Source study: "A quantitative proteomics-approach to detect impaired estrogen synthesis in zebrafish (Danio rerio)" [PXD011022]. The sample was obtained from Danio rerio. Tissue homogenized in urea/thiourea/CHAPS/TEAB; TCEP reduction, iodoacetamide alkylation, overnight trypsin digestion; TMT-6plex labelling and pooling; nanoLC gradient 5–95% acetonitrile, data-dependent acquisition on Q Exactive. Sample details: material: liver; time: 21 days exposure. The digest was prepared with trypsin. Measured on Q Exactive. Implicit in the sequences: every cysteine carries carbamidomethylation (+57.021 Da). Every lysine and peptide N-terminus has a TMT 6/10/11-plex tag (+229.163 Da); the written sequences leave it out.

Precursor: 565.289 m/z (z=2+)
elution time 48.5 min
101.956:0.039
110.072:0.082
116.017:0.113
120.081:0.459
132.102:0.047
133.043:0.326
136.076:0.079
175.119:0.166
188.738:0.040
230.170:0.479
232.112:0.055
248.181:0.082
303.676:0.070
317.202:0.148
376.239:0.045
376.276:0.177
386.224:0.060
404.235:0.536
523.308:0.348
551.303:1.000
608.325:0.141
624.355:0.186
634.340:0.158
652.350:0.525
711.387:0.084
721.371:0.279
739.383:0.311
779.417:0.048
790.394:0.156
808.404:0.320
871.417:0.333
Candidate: SSFTSCVL - firm, 99%
Modified residues: only the fixed ones | Molecular formula: C46[13C]4H81N10[15N]O16S | Matched intensity: 72% | Bonds covered: 6 of 7 | Precursor neutral mass: 1128.563 Da | Peptide ends: one end was not made by the enzyme | Residues whose order the peaks leave open: C6-V7
Ions assigned: 120.08 Imm-F | 132.10 y1 | 133.04 Imm-C(cam) | 230.17 cleaved tag | 317.20 b1 | 376.24 a2 | 386.22 b2-H2O | 404.24 b2 | 523.31 a3 | 551.30 b3 | 624.36 a4 | 634.34 b4-H2O | 652.35 b4 | 711.39 a5 | 721.37 b5-H2O | 739.38 b5